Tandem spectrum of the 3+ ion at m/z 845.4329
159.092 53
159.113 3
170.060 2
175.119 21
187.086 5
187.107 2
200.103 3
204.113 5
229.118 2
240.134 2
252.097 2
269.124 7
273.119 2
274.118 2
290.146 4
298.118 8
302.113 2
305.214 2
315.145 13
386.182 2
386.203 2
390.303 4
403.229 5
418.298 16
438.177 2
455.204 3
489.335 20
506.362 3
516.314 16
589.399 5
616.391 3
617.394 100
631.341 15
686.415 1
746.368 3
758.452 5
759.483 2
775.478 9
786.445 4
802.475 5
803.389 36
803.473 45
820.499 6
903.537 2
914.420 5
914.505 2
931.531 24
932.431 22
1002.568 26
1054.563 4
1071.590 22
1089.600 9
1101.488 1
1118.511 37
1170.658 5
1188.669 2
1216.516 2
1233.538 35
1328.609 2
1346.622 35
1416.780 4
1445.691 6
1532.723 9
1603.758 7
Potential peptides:
1. (tmtpro)-IAQWQASVLDWEGDDILDR (0.99)
Theoretical neutral mass: 2533.2774 Da
Intensity explained: 91%
Cleavages seen: 18 of 18
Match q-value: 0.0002
Protein match: Rho guanine nucleotide exchange factor 9 (Arhgef9, Q9QX73)
Location: 304-322
Protein's organism: Rattus norvegicus
Stretches of unproven order: none
Interpreted peaks: {"b3": 617.394, "imm W": 159.092, "b4": 803.473, "y9": 1118.511, "y7": 803.389, "y11": 1346.622, "y10": 1233.538, "b6": 1002.568, "b5": 931.531, "b7-H2O": 1071.590, "y8": 932.431, "y1": 175.119, "b2": 489.335, "y4": 516.314, "b1": 418.298, "y5": 631.341, "internal-QW": 315.145, "y13": 1532.723, "a4": 775.478, "b7": 1089.600, "y14": 1603.758, "y12": 1445.691, "b8-H2O": 1170.658, "y3": 403.229, "y8-H2O": 914.420, "a3": 589.399, "b10": 1416.780, "b4-NH3": 786.445, "y2": 290.146, "a1": 390.303, "y6": 746.368, "internal-SV-CO": 159.113, "internal-AQ": 200.103, "y11-H2O": 1328.609, "y10-NH3": 1216.516, "b8": 1188.669, "internal-DW-CO": 274.118, "internal-DW": 302.113, "internal-SV": 187.107, "a5": 903.537, "y3-NH3": 386.203, "b5-NH3": 914.505, "internal-AQW": 386.182, "y2-NH3": 273.119, "intact tag": 305.214, "internal-LD": 229.118, "y9-NH3": 1101.488}

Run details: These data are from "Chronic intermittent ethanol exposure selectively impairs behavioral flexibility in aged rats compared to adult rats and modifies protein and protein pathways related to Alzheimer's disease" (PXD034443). Biological source: Rattus norvegicus. Conditions of this sample: material: hippocampus; time: young adult (8 weeks old at start); tmt mix: ethanol gavage and water gavage rats; fraction: 23. The peptides result from digestion with trypsin. The instrument in this experiment was Q Exactive HF.